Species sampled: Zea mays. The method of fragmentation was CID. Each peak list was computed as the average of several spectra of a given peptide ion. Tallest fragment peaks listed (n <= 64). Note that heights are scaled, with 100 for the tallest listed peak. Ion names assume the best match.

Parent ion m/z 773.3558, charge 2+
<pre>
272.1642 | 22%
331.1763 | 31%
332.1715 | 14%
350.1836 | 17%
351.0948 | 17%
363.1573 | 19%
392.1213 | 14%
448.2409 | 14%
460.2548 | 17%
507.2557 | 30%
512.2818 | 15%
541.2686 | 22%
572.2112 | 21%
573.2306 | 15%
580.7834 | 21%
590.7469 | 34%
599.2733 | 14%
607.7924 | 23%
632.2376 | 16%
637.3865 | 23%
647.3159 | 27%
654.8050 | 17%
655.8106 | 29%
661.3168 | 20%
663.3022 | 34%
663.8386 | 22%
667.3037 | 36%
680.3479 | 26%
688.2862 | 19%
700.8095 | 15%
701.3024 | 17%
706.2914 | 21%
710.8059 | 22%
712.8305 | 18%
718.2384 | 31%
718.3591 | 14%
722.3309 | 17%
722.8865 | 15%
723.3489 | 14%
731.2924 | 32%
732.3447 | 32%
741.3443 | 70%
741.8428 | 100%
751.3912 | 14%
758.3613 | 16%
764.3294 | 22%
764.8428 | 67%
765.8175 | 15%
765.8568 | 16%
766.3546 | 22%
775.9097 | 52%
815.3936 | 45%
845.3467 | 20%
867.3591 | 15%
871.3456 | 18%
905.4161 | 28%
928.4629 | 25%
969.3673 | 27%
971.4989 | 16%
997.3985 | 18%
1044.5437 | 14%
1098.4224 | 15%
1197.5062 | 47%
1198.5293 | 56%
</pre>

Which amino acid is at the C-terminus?
It is lysine (K).

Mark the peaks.
y3 = 448.2409; y6 = 815.3936; y7 = 928.4629; y10++ = 663.3022; b6 = 731.2924; b8 = 997.3985; b9 = 1098.4224; b10 = 1197.5062; b10++ = 599.2733; y2-H2O = 331.1763; y5-NH3 = 661.3168; y9-H2O++ = 580.7834; y10-NH3++ = 654.8050; b6-CH4SO = 667.3037; parent-CH4SO++ = 741.3443; parent-H2O++ = 764.3294; parent-NH3++ = 764.8428; parent-CH4SO++ isotope = 741.8428; b10 isotope = 1198.5293

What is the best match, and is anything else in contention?
YGM[+15.9949]SYIHETVW[+15.9949]K (very high)

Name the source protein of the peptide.
Phosphoenolpyruvate carboxylase 1 (PEP1, P04711), residues 243 to 254.

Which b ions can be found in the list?
b6, b8, b9 and b10.

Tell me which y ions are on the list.
y3, y6, y7 and y10.